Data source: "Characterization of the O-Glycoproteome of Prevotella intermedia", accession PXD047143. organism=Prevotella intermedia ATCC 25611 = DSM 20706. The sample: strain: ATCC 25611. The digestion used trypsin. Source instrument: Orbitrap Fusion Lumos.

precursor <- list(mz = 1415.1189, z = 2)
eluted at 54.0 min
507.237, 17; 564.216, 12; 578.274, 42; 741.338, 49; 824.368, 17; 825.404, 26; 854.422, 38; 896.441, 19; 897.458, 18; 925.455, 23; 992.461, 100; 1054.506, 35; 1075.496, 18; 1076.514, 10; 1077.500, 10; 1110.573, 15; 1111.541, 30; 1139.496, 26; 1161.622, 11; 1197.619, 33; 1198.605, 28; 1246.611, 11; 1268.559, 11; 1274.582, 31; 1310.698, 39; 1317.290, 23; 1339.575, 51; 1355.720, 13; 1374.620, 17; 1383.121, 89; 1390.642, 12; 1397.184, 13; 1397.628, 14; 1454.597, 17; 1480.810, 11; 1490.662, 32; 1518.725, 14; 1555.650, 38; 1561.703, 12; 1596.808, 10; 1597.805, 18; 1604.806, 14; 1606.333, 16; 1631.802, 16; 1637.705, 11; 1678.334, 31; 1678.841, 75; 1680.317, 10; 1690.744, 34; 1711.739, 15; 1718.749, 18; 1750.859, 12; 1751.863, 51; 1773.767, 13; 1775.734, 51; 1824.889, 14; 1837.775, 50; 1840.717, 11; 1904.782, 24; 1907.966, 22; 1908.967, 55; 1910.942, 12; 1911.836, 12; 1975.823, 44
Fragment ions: 564.22 (y4), 824.37 (y6 +FL), 992.46 (y8 +PA), 1139.50 (y9 +M(ox)), 1339.58 (y11 +AE), 1454.60 (y12 +D), 1555.65 (y13 +T), 1775.73 (y15 +GY), 1904.78 (y16 +E), 1975.82 (y17 +A), 507.24 (b4), 578.27 (b5 +A), 741.34 (b6 +Y), 854.42 (b7 +I), 925.46 (b8 +A), 1054.51 (b9 +E), 1274.58 (b11 +GY), 1490.66 (b13 +TD), 1561.70 (b14 +A), 1690.74 (b15 +E), 1837.78 (b16 +M(ox)), 1075.50 (y9-CH4SO), 1711.74 (y15-CH4SO), 1773.77 (b16-CH4SO), 897.46 (a8), 1383.12 (precursor-CH4SO(2+))
Leading candidate: C(pyrocam)IHIAYIAEGYTDAEM(ox)PAFLNDC(cam)R
P(correct): 0.70